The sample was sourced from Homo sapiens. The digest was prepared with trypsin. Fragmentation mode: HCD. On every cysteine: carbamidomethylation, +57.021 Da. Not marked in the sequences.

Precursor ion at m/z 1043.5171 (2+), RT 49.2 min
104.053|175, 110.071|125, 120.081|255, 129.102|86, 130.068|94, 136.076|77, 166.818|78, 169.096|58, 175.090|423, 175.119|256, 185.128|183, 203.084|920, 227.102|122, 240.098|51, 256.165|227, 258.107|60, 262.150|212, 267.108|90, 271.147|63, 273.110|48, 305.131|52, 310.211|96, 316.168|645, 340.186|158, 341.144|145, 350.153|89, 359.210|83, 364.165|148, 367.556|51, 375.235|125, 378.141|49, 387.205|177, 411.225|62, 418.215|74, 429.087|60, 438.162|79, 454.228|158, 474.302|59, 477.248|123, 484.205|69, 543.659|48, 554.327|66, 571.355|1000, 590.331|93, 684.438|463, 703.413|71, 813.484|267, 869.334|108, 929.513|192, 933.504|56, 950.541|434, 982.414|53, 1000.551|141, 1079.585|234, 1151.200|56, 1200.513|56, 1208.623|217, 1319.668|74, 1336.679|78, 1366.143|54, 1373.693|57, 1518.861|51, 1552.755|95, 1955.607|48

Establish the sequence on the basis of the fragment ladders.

The neutral mass of the precursor (m/z 1043.5171, 2+) is 2085.020 Da.

From the C-terminus, the y series, with water plus one proton (19.018) as its origin:
y1 175.119: +156.101 = R
y2 262.150: +87.031 = S
y3 375.235: +113.085 = L/I
y4 474.302: +99.067 = V
y5 571.355: +97.053 = P
y6 684.438: +113.083 = L/I
y7 813.484: +129.046 = E
y8 950.541: +137.057 = H
y9 1079.585: +129.044 = E
y10 1208.623: +129.038 = E
y11 1336.679: +128.056 = Q
y13 1552.755: +216.076 = perhaps D + T, or E + S (order unknown)
Remainder from the last y ion to MH+: 533.27 = an unread stretch

The b series goes from the N-terminus, and its starting value is a proton (1.007):
b2 203.084: +202.077 = perhaps A + M, or D + S, or T + T (order unknown)
b3 316.168: +113.084 = L/I
b4 387.205: +71.037 = A

Given the precursor mass, the b ion at 387.205 and the y ion at 1552.755 break bonds that are 147.07 apart: F

That gives {202.077}LAF{216.076}QEEHELPVLSR; these steps do not settle the rest. L is written for L/I.

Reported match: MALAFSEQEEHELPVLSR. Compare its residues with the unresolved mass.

202.077 = MA (calculated 202.078)
216.076 = SE (calculated 216.075)
The peptide's calculated mass is 2085.020 Da.

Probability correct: 0.99
Identified fragments: y5 at 571.355; b2 at 203.084; b3 at 316.168; y6 at 684.438; y8 at 950.541; a2 at 175.090; y7 at 813.484; y1 at 175.119; immonium F at 120.081; y9 at 1079.585; ALA internal at 256.165; y10 at 1208.623; y2 at 262.150; AL internal at 185.128; b4 at 387.205; immonium M at 104.053; ELP internal at 340.186; y3 at 375.235; immonium H at 110.071; HELP internal at 477.248; LPV internal at 310.211; y13 at 1552.755; EH internal at 267.108; a4 at 359.210; y11 at 1336.679; y11-NH3 at 1319.668; y5-NH3 at 554.327; EQ internal at 258.107; y4 at 474.302; EQ-H2O internal at 240.098